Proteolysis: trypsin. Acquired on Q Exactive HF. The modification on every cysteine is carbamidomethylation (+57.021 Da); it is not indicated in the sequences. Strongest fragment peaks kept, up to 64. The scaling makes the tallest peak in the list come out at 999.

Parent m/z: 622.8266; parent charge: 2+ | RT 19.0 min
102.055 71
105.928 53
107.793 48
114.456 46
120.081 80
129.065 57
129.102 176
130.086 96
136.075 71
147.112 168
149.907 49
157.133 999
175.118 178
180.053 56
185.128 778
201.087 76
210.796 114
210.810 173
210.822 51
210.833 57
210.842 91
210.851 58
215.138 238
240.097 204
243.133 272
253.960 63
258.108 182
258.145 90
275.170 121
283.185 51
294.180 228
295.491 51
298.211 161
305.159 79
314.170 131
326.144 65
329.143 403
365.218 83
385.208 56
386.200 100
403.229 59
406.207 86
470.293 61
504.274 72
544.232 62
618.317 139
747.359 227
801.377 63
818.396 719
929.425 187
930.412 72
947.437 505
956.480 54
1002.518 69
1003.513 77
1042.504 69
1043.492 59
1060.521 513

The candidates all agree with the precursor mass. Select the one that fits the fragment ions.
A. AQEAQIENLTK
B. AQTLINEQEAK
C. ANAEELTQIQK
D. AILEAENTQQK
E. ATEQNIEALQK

Select D (AILEAENTQQK). The b and y ion matches total 2 for A, 1 for B, 2 for C, 11 for D and 3 for E.

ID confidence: 99%
Peak labels:
- 102.06: imm(E)
- 129.10: y1-H2O
- 130.09: y1-NH3
- 147.11: y1
- 157.13: a2
- 185.13: b2
- 201.09: internal-EA
- 215.14: internal-LE-CO
- 243.13: internal-LE
- 258.15: y2-NH3
- 275.17: y2
- 298.21: b3
- 314.17: internal-LEA
- 386.20: y3-NH3
- 403.23: y3
- 504.27: y4
- 618.32: y5
- 747.36: y6
- 818.40: y7
- 929.43: y8-H2O
- 930.41: y8-NH3
- 947.44: y8
- 1042.50: y9-H2O
- 1043.49: y9-NH3
- 1060.52: y9